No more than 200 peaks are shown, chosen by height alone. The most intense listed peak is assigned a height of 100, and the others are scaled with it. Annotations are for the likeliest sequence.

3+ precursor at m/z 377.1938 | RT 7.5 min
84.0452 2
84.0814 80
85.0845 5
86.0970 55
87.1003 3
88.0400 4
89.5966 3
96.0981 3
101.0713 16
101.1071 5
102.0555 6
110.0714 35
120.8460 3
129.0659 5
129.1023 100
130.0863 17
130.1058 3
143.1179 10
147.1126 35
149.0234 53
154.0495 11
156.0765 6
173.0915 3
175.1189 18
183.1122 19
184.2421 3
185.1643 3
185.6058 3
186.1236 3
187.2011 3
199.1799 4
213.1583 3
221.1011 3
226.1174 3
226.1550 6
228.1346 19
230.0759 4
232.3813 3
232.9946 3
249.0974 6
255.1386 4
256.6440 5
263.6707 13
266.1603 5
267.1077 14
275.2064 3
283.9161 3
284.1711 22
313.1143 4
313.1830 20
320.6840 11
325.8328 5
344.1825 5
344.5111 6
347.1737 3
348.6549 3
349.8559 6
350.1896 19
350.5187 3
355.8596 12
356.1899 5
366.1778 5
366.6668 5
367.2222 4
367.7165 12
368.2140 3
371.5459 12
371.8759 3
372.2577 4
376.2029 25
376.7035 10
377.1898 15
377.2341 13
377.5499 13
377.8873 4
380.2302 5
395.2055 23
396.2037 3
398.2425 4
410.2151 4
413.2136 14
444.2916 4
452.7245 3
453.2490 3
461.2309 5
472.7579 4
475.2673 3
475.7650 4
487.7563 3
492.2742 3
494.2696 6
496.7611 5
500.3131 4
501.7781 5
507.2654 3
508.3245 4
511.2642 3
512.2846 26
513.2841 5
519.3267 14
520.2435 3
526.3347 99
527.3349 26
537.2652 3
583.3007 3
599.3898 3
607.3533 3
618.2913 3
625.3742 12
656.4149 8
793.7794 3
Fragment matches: y1 = 147.1126, y2 = 284.1711, y3 = 413.2136, y4 = 512.2846, y4++ = 256.6440, y5++ = 313.1830, b5 = 618.2913, y1-H2O = 129.1023, y1-NH3 = 130.0863, y2-H2O = 266.1603, y3-H2O = 395.2055, y4-H2O = 494.2696, y5-H2O = 607.3533, b3-CH4SO = 313.1143, p-CH4SO+++ = 355.8596, int. VEH = 366.1778, E-H2O immonium = 84.0452, K-NH3 immonium = 84.0814, L/I immonium = 86.0970, D immonium = 88.0400, K immonium = 101.1071, E immonium = 102.0555, H immonium = 110.0714, K-NH3 immonium M+1 = 85.0845, L/I immonium M+1 = 87.1003, y1-H2O M+1 = 130.1058, y4 M+1 = 513.2841
Likeliest peptide: M[Oxidation]NDKLVEHK
Conf.: 98%
Mods: oxidation on M1 | Molecular formula: C47H80N14O16S | Calculated monoisotopic mass: 1128.5597 Da | Error: -0.2 ppm | Explained intensity: 42% | Backbone bonds with an ion: 5 of 8 | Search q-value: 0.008 | Measured neutral mass: 1128.560 Da | Residues the ladder does not order: M1-K4

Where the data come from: Proteins were digested with trypsin.